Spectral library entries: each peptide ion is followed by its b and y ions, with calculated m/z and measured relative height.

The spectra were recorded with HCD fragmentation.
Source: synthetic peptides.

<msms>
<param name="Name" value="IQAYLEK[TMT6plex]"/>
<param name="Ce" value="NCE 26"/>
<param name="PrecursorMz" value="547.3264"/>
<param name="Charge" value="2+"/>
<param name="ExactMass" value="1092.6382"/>
<peak_mz>242.15 313.19 376.28 476.25 490.78 505.32 589.33 618.40 718.38 781.47 852.50</peak_mz>
<I>67 45 42 15 12 52 4 52 2 43 100</I>
<ion>"b2+" "b3+" "y1+" "b4+" "y6++" "y2+" "b5+" "y3+" "b6+" "y4+" "y5+"</ion>
</msms>

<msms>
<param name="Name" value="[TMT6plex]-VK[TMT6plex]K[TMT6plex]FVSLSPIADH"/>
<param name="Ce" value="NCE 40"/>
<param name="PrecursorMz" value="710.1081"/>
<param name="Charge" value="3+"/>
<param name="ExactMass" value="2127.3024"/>
<peak_mz>156.08 271.10 329.24 342.14 522.38 552.28 595.92 645.45 686.50 688.97 745.51 789.02 837.55 894.09 929.61 987.12</peak_mz>
<I>100 18 2 10 4 3 9 10 3 21 10 20 1 2 1 2</I>
<ion>"y1+" "y2+" "b1+" "y3+" "b3++" "y5+" "b4++" "b5++" "b2+" "b6++" "b7++" "b8++" "b9++" "b10++" "b11++" "b12++"</ion>
</msms>

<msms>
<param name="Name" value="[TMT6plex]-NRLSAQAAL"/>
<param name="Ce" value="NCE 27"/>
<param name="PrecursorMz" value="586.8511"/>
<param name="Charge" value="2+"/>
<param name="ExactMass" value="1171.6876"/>
<peak_mz>132.10 203.14 274.18 350.72 386.24 402.23 450.27 485.79 500.31 521.30 700.43 899.53 1041.60</peak_mz>
<I>4 9 2 2 4 1 13 36 1 100 2 3 2</I>
<ion>"y1+" "y2+" "y3+" "b4++" "b5++" "y4+" "b6++" "b7++" "b2+" "b8++" "b4+" "b6+" "b8+"</ion>
</msms>

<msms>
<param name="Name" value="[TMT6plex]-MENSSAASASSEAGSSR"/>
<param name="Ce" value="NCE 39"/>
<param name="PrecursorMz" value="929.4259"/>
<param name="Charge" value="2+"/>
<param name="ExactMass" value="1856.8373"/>
<peak_mz>175.12 262.15 349.18 361.21 406.20 477.24 490.25 604.30 606.28 691.33 693.32 778.36 780.35 849.40 851.39 938.42 1007.47 1009.45 1078.50 1080.49 1165.54 1167.52 1252.57 1254.56 1368.60 1381.61 1452.65 1497.64 1683.73</peak_mz>
<I>52 13 7 88 17 100 77 47 10 35 12 51 20 54 15 28 36 34 18 28 13 29 9 33 47 21 9 27 10</I>
<ion>"y1+" "y2+" "y3+" "b1+" "y4+" "y5+" "b2+" "b3+" "y6+" "b4+" "y7+" "b5+" "y8+" "b6+" "y9+" "y10+" "b8+" "y11+" "b9+" "y12+" "b10+" "y13+" "b11+" "y14+" "y15+" "b12+" "b13+" "y16+" "b16+"</ion>
</msms>

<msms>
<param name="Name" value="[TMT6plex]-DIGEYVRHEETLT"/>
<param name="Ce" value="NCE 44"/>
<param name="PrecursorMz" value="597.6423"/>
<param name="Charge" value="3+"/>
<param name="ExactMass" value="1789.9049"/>
<peak_mz>120.07 233.15 345.20 458.28 515.30 531.79 600.32 644.35 664.84 729.36 779.89 807.41 906.48 1062.58 1276.62</peak_mz>
<I>51 10 100 33 50 94 46 82 40 31 2 44 20 4 2</I>
<ion>"y1+" "y2+" "b1+" "b2+" "b3+" "b7++" "b8++" "b4+" "b9++" "b10++" "b11++" "b5+" "b6+" "b7+" "y10+"</ion>
</msms>

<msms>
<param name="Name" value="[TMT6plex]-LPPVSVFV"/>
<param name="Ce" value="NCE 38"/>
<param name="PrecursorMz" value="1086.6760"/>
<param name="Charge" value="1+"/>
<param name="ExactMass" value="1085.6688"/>
<peak_mz>265.15 343.25 440.31 537.36 636.43 647.38 723.46 744.43 822.53 969.60</peak_mz>
<I>11 100 21 1 10 8 18 68 4 2</I>
<ion>"y2+" "b1+" "b2+" "b3+" "b4+" "y6+" "b5+" "y7+" "b6+" "b7+"</ion>
</msms>